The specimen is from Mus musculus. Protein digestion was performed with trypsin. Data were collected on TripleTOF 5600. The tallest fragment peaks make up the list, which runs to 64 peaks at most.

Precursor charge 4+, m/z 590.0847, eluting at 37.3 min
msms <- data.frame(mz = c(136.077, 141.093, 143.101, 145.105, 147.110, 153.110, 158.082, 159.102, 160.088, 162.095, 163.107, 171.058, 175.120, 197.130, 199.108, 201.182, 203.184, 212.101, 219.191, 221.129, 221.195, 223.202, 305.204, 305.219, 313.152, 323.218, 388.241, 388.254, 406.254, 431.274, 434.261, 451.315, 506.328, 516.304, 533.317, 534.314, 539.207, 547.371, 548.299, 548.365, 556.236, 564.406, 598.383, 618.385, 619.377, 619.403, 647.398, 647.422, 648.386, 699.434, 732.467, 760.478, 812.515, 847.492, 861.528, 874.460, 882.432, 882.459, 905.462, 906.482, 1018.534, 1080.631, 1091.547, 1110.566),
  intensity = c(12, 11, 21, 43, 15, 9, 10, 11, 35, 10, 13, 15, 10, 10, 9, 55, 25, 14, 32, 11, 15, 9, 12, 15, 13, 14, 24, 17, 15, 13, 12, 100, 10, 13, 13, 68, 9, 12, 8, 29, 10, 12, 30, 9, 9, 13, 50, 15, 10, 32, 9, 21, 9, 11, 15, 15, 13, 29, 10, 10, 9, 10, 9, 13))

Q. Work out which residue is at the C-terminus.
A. Lysine (K)

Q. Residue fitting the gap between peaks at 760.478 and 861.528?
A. The interval measures 101.050 and matches threonine (T), residue mass 101.048.

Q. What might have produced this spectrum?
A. (itraq8)-TQILTPNTQDELTFK(itraq8) (very strong)

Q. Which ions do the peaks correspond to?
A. 406.254 b1, 451.315 y1, 516.304 b2-H2O, 534.314 b2, 556.236 internal PNTQD, 598.383 y2, 619.403 a3, 647.398 b3, 699.434 y3, 760.478 b4, 812.515 y4, 861.528 b5

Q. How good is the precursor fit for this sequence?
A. From the calculated m/z, 590.0848, an error of -0.1 ppm follows.